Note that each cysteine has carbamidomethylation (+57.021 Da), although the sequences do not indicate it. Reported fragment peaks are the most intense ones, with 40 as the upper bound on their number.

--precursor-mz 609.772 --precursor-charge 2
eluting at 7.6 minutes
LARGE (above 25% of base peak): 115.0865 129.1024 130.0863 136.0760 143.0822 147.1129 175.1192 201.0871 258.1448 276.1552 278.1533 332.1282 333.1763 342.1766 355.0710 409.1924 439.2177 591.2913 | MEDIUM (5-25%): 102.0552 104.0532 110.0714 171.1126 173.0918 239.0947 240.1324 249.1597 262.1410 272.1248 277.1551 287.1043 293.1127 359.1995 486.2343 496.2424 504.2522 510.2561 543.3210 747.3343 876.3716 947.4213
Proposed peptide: AAEAENESNQR (confidence 99%)
Mods: none | Theoretical neutral mass: 1217.5273 Da | Explained intensity: 19% | Bond coverage: 6 of 10 | Protein match: Kinesin motor domain-containing protein (CELE_T28C6.7, X5M5W2) | Protein positions: 1198-1208 | Organism: Caenorhabditis elegans | Measured neutral mass: 1217.529 Da | Order not fixed by the main ion series: N6-E7, S8-Q10
Marked peaks:
| m/z | ion |
|---|---|
| 175.1192 | y1 |
| 143.0822 | b2 |
| 115.0865 | a2 |
| 747.3343 | y6 |
| 102.0552 | imm. E |
| 504.2522 | y4 |
| 272.1248 | b3 |
| 947.4213 | y8 |
| 876.3716 | y7 |
| 486.2343 | y4-18 |

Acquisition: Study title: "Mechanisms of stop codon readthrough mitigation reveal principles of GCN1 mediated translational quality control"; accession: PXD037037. Organisms in this study: Caenorhabditis elegans and Homo sapiens. The protease used was trypsin. Run on Q Exactive HF, fragmented with HCD.